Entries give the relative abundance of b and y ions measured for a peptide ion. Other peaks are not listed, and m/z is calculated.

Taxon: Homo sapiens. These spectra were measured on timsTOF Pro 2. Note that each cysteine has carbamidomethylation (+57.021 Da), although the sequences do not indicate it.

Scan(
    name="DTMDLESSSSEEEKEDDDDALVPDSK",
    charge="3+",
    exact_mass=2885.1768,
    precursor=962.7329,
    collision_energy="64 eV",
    mass_to_charge=[217.082, 234.145, 348.122, 349.172, 446.225, 463.149, 545.293, 576.233, 658.377, 705.276, 723.833, 729.414, 788.355, 792.308, 844.441, 852.876, 879.340, 906.852, 917.397, 959.468, 960.913, 964.365, 1004.429, 1047.945, 1074.495, 1091.461, 1114.911, 1155.983, 1171.453, 1189.522, 1212.525, 1270.038, 1318.564, 1327.027, 1335.558, 1446.659, 1568.627],
    height=[22, 24, 16, 26, 100, 30, 12, 9, 9, 11, 11, 8, 12, 9, 4, 7, 3, 11, 15, 10, 9, 2, 15, 14, 8, 17, 7, 23, 6, 7, 19, 8, 16, 9, 12, 4, 4],
    ion=["b2+", "y2+", "b3+", "y3+", "y4+", "b4+", "y5+", "b5+", "y6+", "b6+", "y13++", "y7+", "y14++", "b7+", "y8+", "y15++", "b8+", "b16++", "y16++", "y9+", "y17++", "b17++", "y18++", "y19++", "y10+", "y20++", "b20++", "y21++", "b21++", "y11+", "y22++", "y23++", "y12+", "b24++", "y24++", "y13+", "b14+"]
)

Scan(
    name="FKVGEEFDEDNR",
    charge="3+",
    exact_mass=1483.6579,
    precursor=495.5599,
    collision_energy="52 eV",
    mass_to_charge=[175.119, 276.171, 289.162, 404.189, 533.231, 561.303, 648.258, 690.346, 795.327, 924.369, 1110.433],
    height=[62, 35, 100, 74, 71, 79, 41, 36, 50, 9, 7],
    ion=["y1+", "b2+", "y2+", "y3+", "y4+", "b5+", "y5+", "b6+", "y6+", "y7+", "y9+"]
)

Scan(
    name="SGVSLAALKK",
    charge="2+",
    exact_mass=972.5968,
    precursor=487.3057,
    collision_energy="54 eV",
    mass_to_charge=[244.129, 275.208, 331.161, 388.292, 459.329, 530.366, 643.450, 730.482, 829.551, 886.572],
    height=[47, 100, 59, 56, 74, 70, 36, 51, 26, 33],
    ion=["b3+", "y2+", "b4+", "y3+", "y4+", "y5+", "y6+", "y7+", "y8+", "y9+"]
)

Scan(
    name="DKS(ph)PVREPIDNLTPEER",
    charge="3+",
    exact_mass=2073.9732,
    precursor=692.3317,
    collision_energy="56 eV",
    mass_to_charge=[175.119, 244.129, 265.632, 304.162, 382.179, 411.128, 433.204, 446.700, 487.233, 495.226, 530.257, 543.775, 551.768, 592.301, 609.282, 631.305, 656.823, 666.303, 722.845, 734.873, 744.389, 763.350, 773.369, 784.407, 832.934, 858.432, 886.417, 892.392, 916.433, 973.458, 980.480, 1086.543, 1102.529, 1183.595, 1217.556, 1312.638, 1331.599, 1444.683],
    height=[16, 63, 16, 69, 16, 13, 26, 13, 12, 19, 100, 5, 14, 13, 19, 65, 10, 14, 17, 12, 19, 9, 20, 8, 51, 48, 5, 12, 18, 19, 5, 10, 13, 10, 10, 13, 10, 5],
    ion=["y1+", "b2+", "y4++", "y2+", "b6++", "b3+", "y3+", "b7++", "y8++", "b8++", "y4+", "y9++", "b9++", "y10++", "b10++", "y5+", "y11++", "b11++", "b12++", "y12++", "y6+", "b6+", "b13++", "y13++", "y14++", "y7+", "b15++", "b7+", "y15++", "y8+", "y16++", "y9+", "b9+", "y10+", "b10+", "y11+", "b11+", "b12+"]
)

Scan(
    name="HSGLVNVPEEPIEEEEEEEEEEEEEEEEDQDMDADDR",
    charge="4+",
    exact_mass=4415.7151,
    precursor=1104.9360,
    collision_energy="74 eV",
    mass_to_charge=[225.098, 282.120, 290.146, 395.204, 402.722, 405.173, 476.210, 483.185, 494.272, 531.764, 580.291, 591.237, 608.315, 701.354, 707.383, 722.277, 765.875, 798.784, 804.436, 837.304, 863.305, 894.918, 927.826, 933.479, 965.363, 1023.961, 1062.521, 1080.390, 1088.482, 1159.574, 1185.911, 1209.432, 1272.658, 1282.046, 1338.475, 1379.475, 1401.701, 1411.088, 1467.518, 1475.610, 1508.518, 1530.743, 1573.039, 1596.560, 1659.786, 1678.108, 1725.603, 1742.629, 1788.829, 1854.645, 1855.677, 1983.688],
    height=[21, 24, 38, 21, 41, 25, 80, 23, 48, 3, 27, 53, 82, 23, 100, 67, 21, 22, 19, 27, 20, 15, 15, 34, 25, 7, 27, 23, 12, 5, 15, 27, 18, 3, 20, 12, 7, 25, 23, 7, 27, 8, 18, 16, 7, 4, 20, 10, 8, 20, 17, 3],
    ion=["b2+", "b3+", "y2+", "b4+", "b8++", "y3+", "y4+", "y8++", "b5+", "b10++", "b11++", "y5+", "b6+", "b13++", "b7+", "y6+", "b14++", "y13++", "b8+", "y7+", "y14++", "b16++", "y15++", "b9+", "y8+", "b18++", "b10+", "y9+", "b19++", "b11+", "y19++", "y10+", "b12+", "b22++", "y11+", "y22++", "b13+", "b24++", "y12+", "b25++", "y24++", "b14+", "y25++", "y13+", "b15+", "y27++", "y14+", "y28++", "b16+", "y15+", "y30++", "y16+"]
)

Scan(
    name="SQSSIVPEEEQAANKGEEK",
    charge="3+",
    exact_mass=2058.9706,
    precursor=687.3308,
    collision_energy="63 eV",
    mass_to_charge=[216.098, 276.155, 303.130, 390.162, 405.198, 462.219, 590.314, 616.791, 681.313, 704.357, 729.839, 775.394, 846.432, 974.490, 1103.533, 1214.554, 1232.575, 1361.618, 1458.671],
    height=[73, 75, 65, 69, 41, 72, 48, 45, 100, 21, 92, 32, 8, 45, 24, 72, 51, 87, 49],
    ion=["b2+", "y2+", "b3+", "b4+", "y3+", "y4+", "y5+", "y11++", "y12++", "y6+", "y13++", "y7+", "y8+", "y9+", "y10+", "b11+", "y11+", "y12+", "y13+"]
)

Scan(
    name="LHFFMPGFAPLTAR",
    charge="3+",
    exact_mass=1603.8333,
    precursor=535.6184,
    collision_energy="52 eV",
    mass_to_charge=[175.119, 246.156, 251.150, 347.204, 398.219, 460.288, 545.287, 557.341, 628.378, 676.328, 775.446, 830.402, 832.468],
    height=[39, 45, 100, 31, 60, 55, 69, 90, 43, 20, 44, 99, 31],
    ion=["y1+", "y2+", "b2+", "y3+", "b3+", "y4+", "b4+", "y5+", "y6+", "b5+", "y7+", "b7+", "y8+"]
)

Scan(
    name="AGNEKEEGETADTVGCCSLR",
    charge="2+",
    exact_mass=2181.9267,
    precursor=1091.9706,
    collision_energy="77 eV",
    mass_to_charge=[243.109, 288.203, 372.151, 375.235, 500.246, 535.266, 629.289, 695.296, 752.318, 758.332, 815.353, 851.386, 944.396, 952.434, 1045.443, 1067.461, 1116.480, 1138.498, 1231.507, 1239.546, 1332.555, 1368.588, 1425.610, 1431.623, 1554.652, 1648.676, 1683.695, 1811.790],
    height=[100, 17, 75, 54, 48, 24, 62, 52, 79, 29, 16, 44, 16, 90, 49, 47, 18, 28, 7, 36, 35, 46, 41, 6, 33, 15, 26, 32],
    ion=["b3+", "y2+", "b4+", "y3+", "b5+", "y4+", "b6+", "y5+", "y6+", "b7+", "b8+", "y7+", "b9+", "y8+", "b10+", "y9+", "b11+", "y10+", "b12+", "y11+", "b13+", "y12+", "y13+", "b14+", "y14+", "b16+", "y15+", "y16+"]
)

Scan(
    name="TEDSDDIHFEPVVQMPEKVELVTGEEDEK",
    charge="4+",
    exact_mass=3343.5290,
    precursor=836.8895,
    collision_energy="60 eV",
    mass_to_charge=[276.155, 346.124, 391.182, 433.157, 510.248, 520.225, 548.183, 595.236, 649.268, 663.210, 688.351, 693.296, 706.289, 776.294, 801.399, 807.337, 866.919, 906.405, 913.353, 930.948, 1019.489, 1078.543, 1143.064, 1148.532, 1189.464, 1247.600, 1375.695, 1385.586, 1601.791],
    height=[95, 81, 85, 73, 43, 86, 52, 74, 24, 48, 75, 100, 60, 12, 80, 62, 74, 56, 65, 81, 38, 33, 48, 56, 57, 60, 37, 25, 12],
    ion=["y2+", "b3+", "y3+", "b4+", "y9++", "y4+", "b5+", "b10++", "y5+", "b6+", "y12++", "b12++", "y6+", "b7+", "y14++", "y7+", "y15++", "y8+", "b8+", "y16++", "y9+", "y19++", "y20++", "y10+", "b10+", "y11+", "y12+", "b12+", "y14+"]
)

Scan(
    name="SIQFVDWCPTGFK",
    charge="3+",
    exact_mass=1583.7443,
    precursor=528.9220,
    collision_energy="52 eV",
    mass_to_charge=[329.182, 351.203, 452.250, 476.250, 549.303, 709.334, 895.413],
    height=[100, 33, 60, 38, 58, 42, 46],
    ion=["b3+", "y3+", "y4+", "b4+", "y5+", "y6+", "y7+"]
)

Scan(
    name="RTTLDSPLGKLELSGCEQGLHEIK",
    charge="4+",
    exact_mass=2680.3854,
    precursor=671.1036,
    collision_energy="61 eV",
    mass_to_charge=[258.156, 260.197, 263.653, 294.161, 320.195, 337.677, 348.706, 359.204, 386.203, 389.239, 412.735, 471.256, 472.288, 477.256, 526.298, 535.304, 587.315, 591.846, 629.298, 639.382, 656.367, 674.347, 685.840, 696.404, 712.909, 756.425, 771.400, 784.936, 806.904, 824.462, 884.484, 941.505, 953.505, 1022.012, 1048.046, 1069.600, 1078.554, 1113.536, 1170.557, 1182.684, 1212.626, 1257.589, 1311.727, 1370.673, 1499.716, 1612.800],
    height=[6, 9, 15, 4, 6, 9, 9, 9, 5, 13, 16, 5, 21, 7, 27, 8, 100, 10, 8, 6, 21, 69, 12, 8, 12, 3, 7, 6, 3, 5, 23, 23, 23, 1, 7, 6, 6, 3, 6, 2, 5, 6, 3, 4, 11, 8],
    ion=["b2+", "y2+", "y4++", "b5++", "y5++", "b6++", "y6++", "b3+", "b7++", "y3+", "y7++", "b9++", "b4+", "y8++", "y4+", "b10++", "b5+", "b11++", "y11++", "y5+", "b12++", "b6+", "y12++", "y6+", "b13++", "b14++", "b7+", "b15++", "y14++", "y7+", "b8+", "b9+", "y8+", "b19++", "y19++", "b10+", "b20++", "y9+", "y10+", "b11+", "y22++", "y11+", "b12+", "y12+", "y13+", "y14+"]
)

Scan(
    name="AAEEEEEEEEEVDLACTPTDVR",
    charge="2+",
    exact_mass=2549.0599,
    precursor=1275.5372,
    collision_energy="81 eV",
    mass_to_charge=[272.124, 274.187, 389.214, 401.167, 490.262, 530.209, 587.315, 659.252, 688.362, 788.294, 848.393, 917.337, 919.430, 1032.514, 1046.380, 1147.541, 1175.422, 1246.610, 1304.465, 1375.652, 1403.533, 1518.560, 1631.644, 1633.737, 1702.681, 1762.780],
    height=[41, 100, 54, 42, 61, 65, 58, 17, 50, 36, 39, 48, 65, 66, 22, 29, 10, 42, 61, 27, 16, 20, 25, 24, 13, 28],
    ion=["b3+", "y2+", "y3+", "b4+", "y4+", "b5+", "y5+", "b6+", "y6+", "b7+", "y7+", "b8+", "y8+", "y9+", "b9+", "y10+", "b10+", "y11+", "b11+", "y12+", "b12+", "b13+", "b14+", "y14+", "b15+", "y15+"]
)

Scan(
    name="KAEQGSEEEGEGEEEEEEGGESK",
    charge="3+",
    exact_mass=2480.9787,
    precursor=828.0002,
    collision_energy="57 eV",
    mass_to_charge=[234.145, 457.241, 477.230, 514.262, 626.247, 654.757, 730.337, 735.316, 745.300, 812.311, 859.379, 864.358, 988.422, 993.401, 1045.443, 1122.443, 1231.507, 1308.507],
    height=[76, 30, 74, 56, 100, 44, 56, 44, 51, 76, 71, 23, 42, 43, 43, 61, 31, 10],
    ion=["y2+", "b4+", "y5+", "b5+", "y11++", "y12++", "b7+", "y7+", "b14++", "y15++", "b8+", "y8+", "b9+", "y9+", "b10+", "y10+", "b12+", "y12+"]
)

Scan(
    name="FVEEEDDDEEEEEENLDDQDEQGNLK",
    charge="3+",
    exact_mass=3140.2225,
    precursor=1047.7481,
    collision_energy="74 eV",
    mass_to_charge=[247.144, 260.197, 344.685, 374.240, 376.187, 431.261, 505.229, 523.741, 559.320, 634.272, 637.797, 688.362, 749.299, 759.339, 803.389, 823.861, 864.326, 888.382, 931.448, 952.903, 979.353, 1046.475, 1081.946, 1108.395, 1161.502, 1237.438, 1274.586, 1366.480, 1383.529, 1388.629, 1495.523, 1517.671, 1624.566, 1646.714, 1753.608, 1775.757, 1867.651, 1904.799, 1980.735],
    height=[63, 47, 43, 36, 41, 81, 52, 63, 29, 69, 39, 41, 13, 35, 67, 40, 38, 31, 38, 32, 74, 59, 31, 13, 100, 34, 37, 15, 28, 35, 28, 20, 30, 34, 5, 20, 6, 7, 26],
    ion=["b2+", "y2+", "y6++", "y3+", "b3+", "y4+", "b4+", "y9++", "y5+", "b5+", "y11++", "y6+", "b6+", "y13++", "y7+", "y14++", "b7+", "y15++", "y8+", "y16++", "b8+", "y9+", "y18++", "b9+", "y10+", "b10+", "y11+", "b11+", "y23++", "y12+", "b12+", "y13+", "b13+", "y14+", "b14+", "y15+", "b15+", "y16+", "b16+"]
)